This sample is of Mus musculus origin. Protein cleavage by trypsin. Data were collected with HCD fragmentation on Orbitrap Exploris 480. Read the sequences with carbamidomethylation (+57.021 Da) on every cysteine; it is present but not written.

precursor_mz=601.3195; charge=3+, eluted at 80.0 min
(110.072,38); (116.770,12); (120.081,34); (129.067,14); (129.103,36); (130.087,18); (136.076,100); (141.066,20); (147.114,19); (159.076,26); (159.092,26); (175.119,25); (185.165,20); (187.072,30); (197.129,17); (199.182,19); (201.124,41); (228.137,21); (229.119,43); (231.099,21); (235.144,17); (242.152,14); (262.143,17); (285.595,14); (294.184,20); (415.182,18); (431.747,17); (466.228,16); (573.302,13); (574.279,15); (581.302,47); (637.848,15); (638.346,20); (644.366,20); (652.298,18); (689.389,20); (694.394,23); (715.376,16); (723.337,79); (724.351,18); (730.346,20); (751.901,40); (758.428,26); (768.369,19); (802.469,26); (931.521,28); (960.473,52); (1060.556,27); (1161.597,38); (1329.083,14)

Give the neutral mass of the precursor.
The neutral mass is 1800.937 Da, from (m/z − 1.00728) × 3.

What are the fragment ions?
{"147.114": "y1", "262.143": "y2", "689.389": "y6", "802.469": "y7", "931.521": "y8", "1060.556": "y9", "1161.597": "y10", "581.302": "y10(2+)", "637.848": "y11(2+)", "694.394": "y12(2+)", "751.901": "y13(2+)", "187.072": "b2", "415.182": "b4", "129.103": "y1-H2O", "130.087": "y1-NH3", "159.076": "a2", "638.346": "y11(2+)+i"}

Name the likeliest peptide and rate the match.
ADIDLLTEEIGKLEDK [almost certain]